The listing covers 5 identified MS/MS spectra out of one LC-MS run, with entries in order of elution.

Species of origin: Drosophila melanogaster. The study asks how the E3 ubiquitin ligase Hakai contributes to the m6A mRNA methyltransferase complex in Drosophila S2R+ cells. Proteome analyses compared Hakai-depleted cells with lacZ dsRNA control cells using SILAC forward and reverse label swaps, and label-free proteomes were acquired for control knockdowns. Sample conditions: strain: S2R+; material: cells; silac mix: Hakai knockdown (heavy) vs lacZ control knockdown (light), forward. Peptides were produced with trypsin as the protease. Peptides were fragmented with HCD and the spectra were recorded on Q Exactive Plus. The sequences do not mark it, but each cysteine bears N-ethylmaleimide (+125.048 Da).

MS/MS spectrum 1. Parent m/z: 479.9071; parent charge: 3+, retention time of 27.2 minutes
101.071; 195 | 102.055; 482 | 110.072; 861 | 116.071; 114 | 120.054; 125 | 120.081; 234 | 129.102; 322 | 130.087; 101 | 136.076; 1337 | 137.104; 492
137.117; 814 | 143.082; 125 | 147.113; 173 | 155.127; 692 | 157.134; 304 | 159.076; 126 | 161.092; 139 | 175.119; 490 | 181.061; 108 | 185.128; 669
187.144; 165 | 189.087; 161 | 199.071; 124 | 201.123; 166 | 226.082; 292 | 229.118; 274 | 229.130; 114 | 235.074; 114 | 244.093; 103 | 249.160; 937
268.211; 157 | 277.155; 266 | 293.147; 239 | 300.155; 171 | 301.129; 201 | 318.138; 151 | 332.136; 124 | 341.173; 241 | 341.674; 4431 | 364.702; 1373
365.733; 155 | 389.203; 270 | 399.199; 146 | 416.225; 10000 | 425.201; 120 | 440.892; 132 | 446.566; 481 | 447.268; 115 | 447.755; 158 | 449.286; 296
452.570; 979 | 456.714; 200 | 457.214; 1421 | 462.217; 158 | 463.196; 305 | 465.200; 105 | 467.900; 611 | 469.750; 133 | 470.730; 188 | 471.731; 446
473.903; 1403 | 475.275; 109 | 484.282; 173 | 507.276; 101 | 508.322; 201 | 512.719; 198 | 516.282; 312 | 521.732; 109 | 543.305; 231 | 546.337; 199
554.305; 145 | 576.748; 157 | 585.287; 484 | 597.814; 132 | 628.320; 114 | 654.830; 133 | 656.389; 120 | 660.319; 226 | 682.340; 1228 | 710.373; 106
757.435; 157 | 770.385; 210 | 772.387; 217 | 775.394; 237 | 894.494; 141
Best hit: ENYHHTLM[Oxidation]QIK[Label:13C(6)15N(2)]
Certainty: 99%
Fragment ions: immonium Q = 101.071 | a1 = 102.055 | immonium H = 110.072 | immonium Y = 136.076 | y1-H2O = 137.117 | y1 = 155.127 | b2-H2O = 226.082 | b2 = 244.093 | y2 = 268.211 | b5-H2O²⁺ = 332.136 | y7²⁺ = 447.755 | precursor-H2O³⁺ = 473.903 | y8-CH4SO²⁺ = 484.282 | y8-H2O²⁺ = 507.276 | b8-H2O²⁺ = 512.719 | y8²⁺ = 516.282 | y4 = 543.305 | b9-H2O²⁺ = 576.748 | y9²⁺ = 597.814 | y10²⁺ = 654.830 | y5 = 656.389 | y6 = 757.435 | y7 = 894.494

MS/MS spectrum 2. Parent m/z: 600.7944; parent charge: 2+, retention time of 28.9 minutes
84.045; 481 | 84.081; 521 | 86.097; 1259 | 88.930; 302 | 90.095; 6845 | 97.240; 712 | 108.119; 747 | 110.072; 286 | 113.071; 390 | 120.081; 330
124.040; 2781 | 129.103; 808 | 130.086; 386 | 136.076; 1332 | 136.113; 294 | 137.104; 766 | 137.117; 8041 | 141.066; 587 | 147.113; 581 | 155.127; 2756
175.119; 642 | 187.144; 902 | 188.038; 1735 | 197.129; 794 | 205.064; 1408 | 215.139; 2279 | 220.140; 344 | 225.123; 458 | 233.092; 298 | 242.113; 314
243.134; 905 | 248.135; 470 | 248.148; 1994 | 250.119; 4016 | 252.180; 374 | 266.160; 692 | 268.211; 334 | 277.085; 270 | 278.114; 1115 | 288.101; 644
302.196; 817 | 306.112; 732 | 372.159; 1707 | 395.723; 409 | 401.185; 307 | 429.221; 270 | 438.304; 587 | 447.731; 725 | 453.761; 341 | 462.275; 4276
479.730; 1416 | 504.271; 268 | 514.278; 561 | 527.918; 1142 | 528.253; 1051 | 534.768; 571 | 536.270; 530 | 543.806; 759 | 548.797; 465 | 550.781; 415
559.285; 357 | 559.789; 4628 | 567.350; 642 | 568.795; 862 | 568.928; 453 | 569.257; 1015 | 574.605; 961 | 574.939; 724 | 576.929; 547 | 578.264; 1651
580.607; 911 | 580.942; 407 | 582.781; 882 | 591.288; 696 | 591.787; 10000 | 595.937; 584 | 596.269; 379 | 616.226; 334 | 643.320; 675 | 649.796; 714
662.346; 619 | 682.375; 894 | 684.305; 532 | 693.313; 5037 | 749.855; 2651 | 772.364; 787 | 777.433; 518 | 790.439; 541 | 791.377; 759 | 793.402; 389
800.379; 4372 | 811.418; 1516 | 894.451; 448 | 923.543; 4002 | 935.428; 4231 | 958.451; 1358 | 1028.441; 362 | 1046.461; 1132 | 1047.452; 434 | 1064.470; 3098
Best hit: ELM[Oxidation]EDEK[Label:13C(6)15N(2)]FK[Label:13C(6)15N(2)]
Certainty: 99%
Fragment ions: immonium E-H2O = 84.045 | immonium L/I = 86.097 | immonium F = 120.081 | y1-H2O = 137.117 | y1 = 155.127 | a2 = 215.139 | b2-H2O = 225.123 | b2 = 243.134 | y2 = 302.196 | b3-H2O = 372.159 | y3 = 438.304 | y7-CH4SO²⁺ = 447.731 | y7²⁺ = 479.730 | y8-CH4SO²⁺ = 504.271 | internal-DEK[Label:13C(6)15N(2)]F = 528.253 | y8²⁺ = 536.270 | y4 = 567.350 | precursor-CH4SO²⁺ = 568.795 | precursor-H2O²⁺ = 591.787 | b5-H2O = 616.226 | y5 = 682.375 | y6-H2O = 793.402 | y6 = 811.418 | y7-CH4SO = 894.451 | y7 = 958.451 | b8-H2O = 1028.441 | b8 = 1046.461

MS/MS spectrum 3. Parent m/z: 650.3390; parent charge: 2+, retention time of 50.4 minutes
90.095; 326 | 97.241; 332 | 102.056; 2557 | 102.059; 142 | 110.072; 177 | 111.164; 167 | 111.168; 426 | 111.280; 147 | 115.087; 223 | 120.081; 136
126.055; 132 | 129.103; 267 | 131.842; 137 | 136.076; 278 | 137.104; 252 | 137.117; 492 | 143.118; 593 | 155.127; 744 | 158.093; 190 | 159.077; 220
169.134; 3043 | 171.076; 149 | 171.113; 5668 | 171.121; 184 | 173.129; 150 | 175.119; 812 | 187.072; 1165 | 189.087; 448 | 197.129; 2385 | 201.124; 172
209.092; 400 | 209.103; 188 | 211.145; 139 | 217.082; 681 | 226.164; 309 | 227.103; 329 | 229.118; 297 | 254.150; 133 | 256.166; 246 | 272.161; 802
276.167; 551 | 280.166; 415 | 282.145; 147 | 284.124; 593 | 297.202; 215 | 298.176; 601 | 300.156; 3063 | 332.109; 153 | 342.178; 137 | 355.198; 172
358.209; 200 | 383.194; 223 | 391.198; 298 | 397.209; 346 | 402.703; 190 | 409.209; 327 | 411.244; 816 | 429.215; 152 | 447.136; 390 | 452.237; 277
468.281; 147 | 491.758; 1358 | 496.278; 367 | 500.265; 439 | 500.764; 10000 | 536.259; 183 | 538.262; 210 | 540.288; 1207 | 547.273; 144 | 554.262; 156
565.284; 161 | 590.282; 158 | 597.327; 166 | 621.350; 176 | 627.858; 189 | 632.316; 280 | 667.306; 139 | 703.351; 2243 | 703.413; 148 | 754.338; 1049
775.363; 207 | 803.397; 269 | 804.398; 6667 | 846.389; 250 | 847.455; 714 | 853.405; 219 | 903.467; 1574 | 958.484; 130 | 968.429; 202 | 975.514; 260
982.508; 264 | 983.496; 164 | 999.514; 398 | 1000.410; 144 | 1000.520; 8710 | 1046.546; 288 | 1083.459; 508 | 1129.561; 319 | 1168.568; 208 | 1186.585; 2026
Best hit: IGEPVTYENAAK[Label:13C(6)15N(2)]
Certainty: 99%
Fragment ions: immonium E = 102.056 | immonium Y = 136.076 | y1-H2O = 137.117 | a2 = 143.118 | y1 = 155.127 | internal-GE-CO = 159.077 | internal-PV-CO = 169.134 | b2 = 171.113 | internal-VT-CO = 173.129 | internal-GE = 187.072 | internal-PV = 197.129 | internal-VT = 201.124 | internal-EP-H2O = 209.092 | y2 = 226.164 | internal-EP = 227.103 | a3 = 272.161 | internal-PVT-H2O = 280.166 | b3-H2O = 282.145 | internal-GEP = 284.124 | y3 = 297.202 | internal-PVT = 298.176 | b3 = 300.156 | internal-GEPV = 383.194 | b4 = 397.209 | y7²⁺ = 402.703 | y4 = 411.244 | y8²⁺ = 452.237 | a5 = 468.281 | y9-H2O²⁺ = 491.758 | b5 = 496.278 | y9²⁺ = 500.764 | y5 = 540.288 | y10²⁺ = 565.284 | internal-PVTYE = 590.282 | b6 = 597.327 | y6 = 703.351 | y7 = 804.398 | y8 = 903.467 | y9-H2O = 982.508 | y9-NH3 = 983.496 | y9 = 1000.520 | y10 = 1129.561 | y11-H2O = 1168.568 | y11 = 1186.585

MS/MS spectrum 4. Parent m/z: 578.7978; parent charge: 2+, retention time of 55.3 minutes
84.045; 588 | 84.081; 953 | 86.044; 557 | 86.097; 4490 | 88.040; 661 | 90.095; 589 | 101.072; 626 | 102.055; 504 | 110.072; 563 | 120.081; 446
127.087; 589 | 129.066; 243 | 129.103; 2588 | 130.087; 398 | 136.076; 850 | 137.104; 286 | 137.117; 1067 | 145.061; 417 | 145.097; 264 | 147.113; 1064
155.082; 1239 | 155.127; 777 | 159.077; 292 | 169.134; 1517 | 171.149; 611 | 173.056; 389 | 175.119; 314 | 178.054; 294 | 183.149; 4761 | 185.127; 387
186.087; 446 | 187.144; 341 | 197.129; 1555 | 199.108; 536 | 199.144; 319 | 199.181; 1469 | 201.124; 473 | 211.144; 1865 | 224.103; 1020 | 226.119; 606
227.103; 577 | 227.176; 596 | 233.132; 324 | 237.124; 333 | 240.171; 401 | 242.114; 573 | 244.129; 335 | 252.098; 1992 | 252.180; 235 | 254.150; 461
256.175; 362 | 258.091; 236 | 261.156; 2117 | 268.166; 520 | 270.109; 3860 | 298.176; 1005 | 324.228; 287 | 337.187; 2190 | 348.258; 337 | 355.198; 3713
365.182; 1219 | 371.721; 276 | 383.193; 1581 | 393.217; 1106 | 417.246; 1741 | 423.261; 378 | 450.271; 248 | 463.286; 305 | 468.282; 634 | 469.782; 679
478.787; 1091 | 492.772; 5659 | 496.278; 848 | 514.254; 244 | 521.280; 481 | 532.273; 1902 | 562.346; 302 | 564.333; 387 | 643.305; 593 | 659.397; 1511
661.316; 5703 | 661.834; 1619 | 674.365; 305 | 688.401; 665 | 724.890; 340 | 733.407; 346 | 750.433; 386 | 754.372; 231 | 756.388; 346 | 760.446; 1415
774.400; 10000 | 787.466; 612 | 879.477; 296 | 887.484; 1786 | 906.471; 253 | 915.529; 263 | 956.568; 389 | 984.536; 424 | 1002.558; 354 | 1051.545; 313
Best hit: DGPILQ[Deamidated]DGVNK
Certainty: 99%
Fragment ions: immonium K-NH3 = 84.081 | immonium L/I = 86.097 | a1 = 88.040 | internal-GP-CO = 127.087 | y1-H2O = 129.103 | y1-NH3 = 130.087 | a2 = 145.061 | y1 = 147.113 | internal-GP = 155.082 | b2 = 173.056 | internal-PI-CO = 183.149 | internal-IL-CO = 199.181 | internal-PI = 211.144 | internal-IL = 227.176 | a3 = 242.114 | y2-NH3 = 244.129 | b3-H2O = 252.098 | y2 = 261.156 | internal-GPI = 268.166 | b3 = 270.109 | internal-PIL = 324.228 | a4 = 355.198 | b4-H2O = 365.182 | b4 = 383.193 | y4 = 417.246 | a5 = 468.282 | y9²⁺ = 492.772 | b5 = 496.278 | y10²⁺ = 521.280 | y5 = 532.273 | y6-H2O = 643.305 | y6 = 661.316 | y7-H2O = 756.388 | y7 = 774.400 | y8 = 887.484 | y9 = 984.536

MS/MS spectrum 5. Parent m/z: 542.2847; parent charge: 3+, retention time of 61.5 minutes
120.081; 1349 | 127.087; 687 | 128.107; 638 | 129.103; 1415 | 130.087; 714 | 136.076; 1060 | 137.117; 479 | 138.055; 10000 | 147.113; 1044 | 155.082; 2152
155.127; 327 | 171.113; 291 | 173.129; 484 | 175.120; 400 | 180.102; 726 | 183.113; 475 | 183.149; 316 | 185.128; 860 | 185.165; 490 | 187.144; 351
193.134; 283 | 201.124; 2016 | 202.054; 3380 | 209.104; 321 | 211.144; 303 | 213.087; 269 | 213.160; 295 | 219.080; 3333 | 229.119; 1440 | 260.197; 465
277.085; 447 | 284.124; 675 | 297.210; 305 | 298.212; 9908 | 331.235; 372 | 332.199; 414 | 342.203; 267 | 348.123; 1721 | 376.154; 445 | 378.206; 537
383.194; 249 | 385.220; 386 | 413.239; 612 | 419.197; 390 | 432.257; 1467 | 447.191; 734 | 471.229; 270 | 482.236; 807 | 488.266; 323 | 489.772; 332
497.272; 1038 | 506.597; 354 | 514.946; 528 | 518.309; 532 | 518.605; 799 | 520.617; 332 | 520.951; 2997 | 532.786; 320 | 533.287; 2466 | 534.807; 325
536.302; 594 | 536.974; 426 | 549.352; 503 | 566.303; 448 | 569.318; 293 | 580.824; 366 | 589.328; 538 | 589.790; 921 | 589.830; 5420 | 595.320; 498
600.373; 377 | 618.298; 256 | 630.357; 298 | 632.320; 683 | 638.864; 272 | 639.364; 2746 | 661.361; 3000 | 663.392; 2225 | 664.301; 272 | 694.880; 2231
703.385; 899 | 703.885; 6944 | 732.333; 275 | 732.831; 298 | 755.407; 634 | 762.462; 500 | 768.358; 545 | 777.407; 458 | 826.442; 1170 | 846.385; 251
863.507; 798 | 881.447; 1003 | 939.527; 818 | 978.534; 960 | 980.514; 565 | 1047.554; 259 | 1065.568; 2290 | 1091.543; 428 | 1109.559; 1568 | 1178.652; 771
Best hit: AM[Oxidation]EVLSDTVNK[Label:13C(6)15N(2)]DLR[Label:13C(6)15N(4)]
Certainty: 99%
Fragment ions: b2-CH4SO = 155.082 | internal-LS-CO = 173.129 | internal-LS-H2O = 183.113 | y1 = 185.128 | internal-VL-CO = 185.165 | internal-LS = 201.124 | internal-VL = 213.160 | b2 = 219.080 | internal-EV = 229.119 | internal-M[Oxidation]E = 277.085 | b3-CH4SO = 284.124 | y2 = 298.212 | y5²⁺ = 332.199 | internal-EVL = 342.203 | b3 = 348.123 | internal-M[Oxidation]EV = 376.154 | b4-CH4SO = 383.194 | y3 = 413.239 | a4 = 419.197 | y7²⁺ = 432.257 | b4 = 447.191 | y8²⁺ = 489.772 | y13³⁺ = 518.605 | precursor-CH4SO³⁺ = 520.951 | y9²⁺ = 533.287 | y4 = 549.352 | y10-H2O²⁺ = 580.824 | y10²⁺ = 589.830 | y11-H2O²⁺ = 630.357 | y11²⁺ = 639.364 | y5 = 663.392 | y12-H2O²⁺ = 694.880 | y12²⁺ = 703.885 | y6 = 762.462 | y13²⁺ = 777.407 | y7 = 863.507 | y8 = 978.534 | y9-H2O = 1047.554 | y9 = 1065.568 | y10 = 1178.652